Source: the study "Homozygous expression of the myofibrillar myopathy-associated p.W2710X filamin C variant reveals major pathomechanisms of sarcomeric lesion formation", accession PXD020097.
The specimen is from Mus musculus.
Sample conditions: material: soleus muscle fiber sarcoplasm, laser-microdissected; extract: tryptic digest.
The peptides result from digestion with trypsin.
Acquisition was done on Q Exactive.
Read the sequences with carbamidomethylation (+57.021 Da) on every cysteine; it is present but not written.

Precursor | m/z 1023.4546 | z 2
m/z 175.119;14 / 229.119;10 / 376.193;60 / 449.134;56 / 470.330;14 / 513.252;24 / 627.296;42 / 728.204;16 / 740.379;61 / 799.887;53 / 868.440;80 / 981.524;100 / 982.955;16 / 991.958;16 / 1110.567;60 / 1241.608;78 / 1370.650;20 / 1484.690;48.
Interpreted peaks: y8 (981.524); y7 (868.440); y10 (1241.608); y6 (740.379); y3 (376.193); y9 (1110.567); b4 (449.134); y12 (1484.690); y5 (627.296); y4 (513.252); y11 (1370.650); y1 (175.119); int(DL) (229.119)
Assignment: M(ox)EGDLNEMEIQLNHSNR (prob. 0.99)
Elemental formula: C81H132N26O32S2; Precursor error: +0.2 ppm; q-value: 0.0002